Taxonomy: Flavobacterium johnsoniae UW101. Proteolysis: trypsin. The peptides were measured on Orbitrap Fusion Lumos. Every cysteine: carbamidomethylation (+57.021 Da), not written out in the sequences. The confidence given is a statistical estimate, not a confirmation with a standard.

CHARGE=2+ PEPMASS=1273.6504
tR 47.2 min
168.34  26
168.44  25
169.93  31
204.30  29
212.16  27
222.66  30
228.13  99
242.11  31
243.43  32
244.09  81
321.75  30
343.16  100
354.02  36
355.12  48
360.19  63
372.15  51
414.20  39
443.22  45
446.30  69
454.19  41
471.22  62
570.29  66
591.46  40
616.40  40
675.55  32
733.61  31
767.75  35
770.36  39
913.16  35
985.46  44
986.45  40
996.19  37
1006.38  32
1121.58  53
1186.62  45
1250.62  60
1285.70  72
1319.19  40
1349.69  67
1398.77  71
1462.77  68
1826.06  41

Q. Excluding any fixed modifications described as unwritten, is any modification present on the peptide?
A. Yes, namely oxidation on M16.

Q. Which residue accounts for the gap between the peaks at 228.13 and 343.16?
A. A difference of 115.03 is observed; it matches aspartate (D), residue mass 115.03.

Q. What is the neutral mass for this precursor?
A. It comes to 2545.286 Da, via (m/z − 1.00728) × 2.

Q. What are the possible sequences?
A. VQDQVAESQVIVEETM[Oxidation]QGISIVK
Certainty: 99%
Runners-up: n/a

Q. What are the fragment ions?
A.
  343.16 b3
  228.13 b2
  244.09 int QD
  1285.70 y12-CH4SO
  1398.77 y13-CH4SO
  446.30 y4
  1462.77 y13
  1349.69 y12
  570.29 b5
  471.22 b4
  1250.62 y11
  1121.58 y10
  372.15 int QDQ
  1186.62 y11-CH4SO
  443.22 a4
  985.46 b9
  454.19 b4-NH3
  616.40 y6
  770.36 b7
  414.20 int DQVA